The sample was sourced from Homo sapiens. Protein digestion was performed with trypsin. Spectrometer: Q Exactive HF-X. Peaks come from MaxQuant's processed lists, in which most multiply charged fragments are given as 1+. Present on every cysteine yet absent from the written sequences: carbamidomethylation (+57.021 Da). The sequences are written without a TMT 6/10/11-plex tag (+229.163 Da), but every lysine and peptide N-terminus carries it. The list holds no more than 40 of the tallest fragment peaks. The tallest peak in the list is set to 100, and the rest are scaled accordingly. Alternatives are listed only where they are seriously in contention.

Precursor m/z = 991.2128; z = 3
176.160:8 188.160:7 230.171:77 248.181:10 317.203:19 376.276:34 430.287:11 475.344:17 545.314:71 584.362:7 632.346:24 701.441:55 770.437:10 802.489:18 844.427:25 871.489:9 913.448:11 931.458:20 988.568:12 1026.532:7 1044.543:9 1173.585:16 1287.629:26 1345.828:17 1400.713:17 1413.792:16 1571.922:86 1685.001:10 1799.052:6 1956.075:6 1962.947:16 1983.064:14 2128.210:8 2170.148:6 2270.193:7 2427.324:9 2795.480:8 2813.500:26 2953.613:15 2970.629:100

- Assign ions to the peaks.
  y1 +K	376.276
y2 +V	475.344
y4 +PE	701.441
y5 +T	802.489
y6 +W	988.568
y7 +K	1345.828
y9 +PE	1571.922
y10 +I	1685.001
y11 +N	1799.052
y14 +SLE	2128.210
y17 +SPD	2427.324
b1 +S	317.203
b2 +I	430.287
b3 +D	545.314
b4 +S	632.346
b6 +PD	844.427
b7 +S	931.458
b8 +L	1044.543
b9 +E	1173.585
b10 +N	1287.629
b11 +I	1400.713
b15	2170.148
b7-H2O	913.448
b8-H2O	1026.532
PEK internal	584.362
PEKW internal	770.437
PEKWT internal	871.489
whole tag	230.171

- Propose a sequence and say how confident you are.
  SIDSPDSLENIPEKWTPEVK (99%)